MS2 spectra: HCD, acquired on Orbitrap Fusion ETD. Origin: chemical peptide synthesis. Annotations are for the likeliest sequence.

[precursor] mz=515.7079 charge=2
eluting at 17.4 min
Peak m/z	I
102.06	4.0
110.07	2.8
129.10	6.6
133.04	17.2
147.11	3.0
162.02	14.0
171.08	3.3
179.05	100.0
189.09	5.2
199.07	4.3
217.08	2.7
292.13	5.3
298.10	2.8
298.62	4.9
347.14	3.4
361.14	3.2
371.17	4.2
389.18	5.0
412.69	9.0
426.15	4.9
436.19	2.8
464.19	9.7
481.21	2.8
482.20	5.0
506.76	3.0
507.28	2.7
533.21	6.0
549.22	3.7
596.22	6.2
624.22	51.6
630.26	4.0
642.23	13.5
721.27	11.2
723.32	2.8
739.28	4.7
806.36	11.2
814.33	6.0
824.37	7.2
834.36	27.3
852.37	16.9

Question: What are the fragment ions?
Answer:
179.05: y1
292.13: y2
389.18: y3
549.22: y4
814.33: y7
217.08: b2
482.20: b5
642.23: b6
739.28: b7
852.37: b8
371.17: y3-H2O
199.07: b2-H2O
464.19: b5-H2O
624.22: b6-H2O
721.27: b7-H2O
361.14: b7-H2O++
834.36: b8-H2O
102.06: a1
189.09: a2
824.37: a8
298.10: int. HC(+57.02)
426.15: int. GAHC(+57.02)
110.07: imm. H
133.04: imm. C(cam)

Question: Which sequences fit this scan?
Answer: ESGAHC(+57.02)PLC(+57.02)
P(correct): 99%

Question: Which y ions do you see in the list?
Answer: y1, y2, y3, y4 and y7.

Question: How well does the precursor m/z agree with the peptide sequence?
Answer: Error +0.4 ppm vs. calculated m/z 515.7077.

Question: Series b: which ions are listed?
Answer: b2, b5, b6, b7 and b8.